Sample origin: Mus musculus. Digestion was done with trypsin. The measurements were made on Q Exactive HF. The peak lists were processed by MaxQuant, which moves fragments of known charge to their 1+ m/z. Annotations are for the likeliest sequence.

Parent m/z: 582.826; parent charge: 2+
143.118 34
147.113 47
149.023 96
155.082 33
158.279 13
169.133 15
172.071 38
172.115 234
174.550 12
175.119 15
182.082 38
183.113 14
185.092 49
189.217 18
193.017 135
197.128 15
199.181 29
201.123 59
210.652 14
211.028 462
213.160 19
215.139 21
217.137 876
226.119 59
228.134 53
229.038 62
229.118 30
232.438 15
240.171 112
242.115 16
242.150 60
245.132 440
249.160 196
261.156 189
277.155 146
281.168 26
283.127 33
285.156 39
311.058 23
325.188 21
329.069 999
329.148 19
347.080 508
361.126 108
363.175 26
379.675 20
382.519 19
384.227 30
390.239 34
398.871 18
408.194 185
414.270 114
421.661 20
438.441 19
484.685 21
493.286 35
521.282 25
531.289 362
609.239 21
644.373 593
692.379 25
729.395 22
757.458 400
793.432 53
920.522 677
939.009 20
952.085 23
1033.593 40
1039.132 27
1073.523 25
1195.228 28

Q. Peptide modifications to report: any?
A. None to report.

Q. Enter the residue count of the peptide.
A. The peptide has 10 residues.

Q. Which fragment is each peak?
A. y1+ (147.113) | y2+ (261.156) | y5+ (531.289) | y6+ (644.373) | y7+ (757.458) | y8+ (920.522) | b2+ (245.132) | b3+ (408.194) | b4+ (521.282) | a2+ (217.137) | a4+ (493.286) | int GN (172.071) | int LY-CO (249.160) | int LY (277.155) | int LGN (285.156) | int LGNV (384.227) | int LYL (390.239)

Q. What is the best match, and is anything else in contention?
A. MLYLLGNVNK, probability 99%

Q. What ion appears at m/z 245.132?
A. m/z 245.132 is labelled b2+, which refers to the first 2 residues (ML), charge 1+.